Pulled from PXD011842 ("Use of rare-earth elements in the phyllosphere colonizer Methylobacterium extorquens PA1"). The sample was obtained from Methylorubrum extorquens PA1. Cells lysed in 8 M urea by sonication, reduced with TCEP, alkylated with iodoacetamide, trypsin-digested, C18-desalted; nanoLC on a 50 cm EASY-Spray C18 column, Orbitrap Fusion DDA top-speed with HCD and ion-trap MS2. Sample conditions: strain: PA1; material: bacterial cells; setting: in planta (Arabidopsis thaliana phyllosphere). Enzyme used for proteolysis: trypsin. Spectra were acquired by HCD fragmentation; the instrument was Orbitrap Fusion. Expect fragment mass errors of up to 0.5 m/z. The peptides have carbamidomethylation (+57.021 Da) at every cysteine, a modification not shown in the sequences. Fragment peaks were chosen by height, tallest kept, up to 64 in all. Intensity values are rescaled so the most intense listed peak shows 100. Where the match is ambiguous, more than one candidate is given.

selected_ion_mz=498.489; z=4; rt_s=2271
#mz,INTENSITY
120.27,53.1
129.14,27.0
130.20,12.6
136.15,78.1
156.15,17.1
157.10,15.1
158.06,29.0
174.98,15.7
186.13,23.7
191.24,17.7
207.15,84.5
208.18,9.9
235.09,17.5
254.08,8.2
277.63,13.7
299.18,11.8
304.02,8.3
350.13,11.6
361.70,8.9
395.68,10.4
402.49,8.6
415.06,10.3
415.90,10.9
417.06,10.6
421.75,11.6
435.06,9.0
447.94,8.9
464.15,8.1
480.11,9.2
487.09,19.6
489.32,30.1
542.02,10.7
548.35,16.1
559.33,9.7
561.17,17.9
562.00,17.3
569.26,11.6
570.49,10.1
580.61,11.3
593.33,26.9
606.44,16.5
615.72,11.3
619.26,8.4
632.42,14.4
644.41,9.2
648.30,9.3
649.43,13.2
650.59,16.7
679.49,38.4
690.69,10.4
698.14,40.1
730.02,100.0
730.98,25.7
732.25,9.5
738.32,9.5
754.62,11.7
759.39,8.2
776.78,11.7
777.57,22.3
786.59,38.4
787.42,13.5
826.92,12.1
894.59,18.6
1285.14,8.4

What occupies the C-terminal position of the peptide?
Arginine, R.

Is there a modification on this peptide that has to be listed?
Yes, record oxidation on M14.

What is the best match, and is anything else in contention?
AYNAITGDYKWEKM[Oxidation]ER
Posterior probability: 0.95
Alternative assignments: -

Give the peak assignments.
730.02  y11^2
207.15  a2
136.15  Imm-Y
698.14  b12-H2O^2
679.49  y10^2
786.59  y12^2
158.06  y1-NH3
593.33  y8^2
487.09  y11^3
894.59  y6
561.17  y4-H2O
235.09  b2
606.44  b15^3 or a6
174.98  y1
447.94  y6^2
304.02  y2